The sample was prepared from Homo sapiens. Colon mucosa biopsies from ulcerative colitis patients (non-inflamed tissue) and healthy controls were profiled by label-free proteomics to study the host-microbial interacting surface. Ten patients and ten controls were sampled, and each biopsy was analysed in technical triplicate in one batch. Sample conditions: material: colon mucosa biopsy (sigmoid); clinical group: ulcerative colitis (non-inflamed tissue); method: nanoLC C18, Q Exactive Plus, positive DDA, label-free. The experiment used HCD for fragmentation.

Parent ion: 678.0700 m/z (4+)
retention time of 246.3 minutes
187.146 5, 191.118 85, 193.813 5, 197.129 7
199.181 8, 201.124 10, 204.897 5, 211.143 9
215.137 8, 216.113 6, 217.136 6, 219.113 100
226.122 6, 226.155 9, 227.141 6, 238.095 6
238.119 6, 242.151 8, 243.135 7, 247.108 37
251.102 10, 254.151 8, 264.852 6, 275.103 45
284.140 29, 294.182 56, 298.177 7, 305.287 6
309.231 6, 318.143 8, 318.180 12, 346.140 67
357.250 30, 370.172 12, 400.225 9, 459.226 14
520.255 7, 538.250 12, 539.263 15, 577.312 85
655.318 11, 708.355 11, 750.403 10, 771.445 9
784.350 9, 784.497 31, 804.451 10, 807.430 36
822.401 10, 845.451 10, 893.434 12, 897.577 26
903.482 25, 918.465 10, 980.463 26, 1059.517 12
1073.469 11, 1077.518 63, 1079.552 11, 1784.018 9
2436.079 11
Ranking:
#1 AFVPISGWN(+0.98)GDNMLEPSANMPWFK | 70%
#2 AFVPISGWNGDN(+0.98)MLEPSANMPWFK | 15%
#3 AFVPISGWNGDNMLEPSANMPWFK with an M+1 precursor | 5%
Interpreted peaks for the leading candidate: 191.118 = a2, 197.129 = int. VP, 201.124 = int. IS, 211.143 = int. PI, 215.137 = int. LE-CO, 219.113 = b2, 243.135 = int. LE, 284.140 = int. PW, 294.182 = y2, 298.177 = int. PIS, 318.180 = b3, 370.172 = int. PSAN, 539.263 = y9++, 577.312 = y4, 708.355 = y5, 822.401 = y6, 893.434 = y7, 980.463 = y8, 1059.517 = y9-H2O, 1077.518 = y9